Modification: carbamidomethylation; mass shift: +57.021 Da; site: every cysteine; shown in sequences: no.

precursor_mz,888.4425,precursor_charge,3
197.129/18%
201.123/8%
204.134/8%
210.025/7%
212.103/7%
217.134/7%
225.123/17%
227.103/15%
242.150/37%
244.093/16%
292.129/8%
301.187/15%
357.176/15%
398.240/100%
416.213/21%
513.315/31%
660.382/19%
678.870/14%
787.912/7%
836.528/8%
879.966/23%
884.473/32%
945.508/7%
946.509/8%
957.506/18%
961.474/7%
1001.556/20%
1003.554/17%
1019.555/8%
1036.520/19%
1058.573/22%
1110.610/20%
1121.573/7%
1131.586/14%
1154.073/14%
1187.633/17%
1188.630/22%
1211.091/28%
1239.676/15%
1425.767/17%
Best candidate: LQDSFCSGQTLWELLSHFPQIR via the M+1 peak [good, 90%]
PTMs: only the fixed ones
Chemical formula: C120H180N32O35S
Share of listed intensity explained: 32%
Species: Homo sapiens
Measured neutral mass: 2662.306 Da (M+1 peak)
Residues whose order the peaks leave open: L1-Q2, S4-F5, C6-L11, E13-L15, S16-H17, P19-R22
Fragment ions: 242.150: b2; 884.473: y7; 513.315: y4; 1211.091: y20++; 660.382: y5; 1036.520: y17++; 1425.767: y11; 225.123: b2-NH3; 1239.676: y10; 357.176: b3

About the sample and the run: The material is from Homo sapiens. Experimental condition: material: lung tissue; clinical group: lung adenocarcinoma tumor; method: nanoLC-MS/MS, Q Exactive Plus, data-dependent, label-free. Enzyme: trypsin. Fragmentation was done with HCD.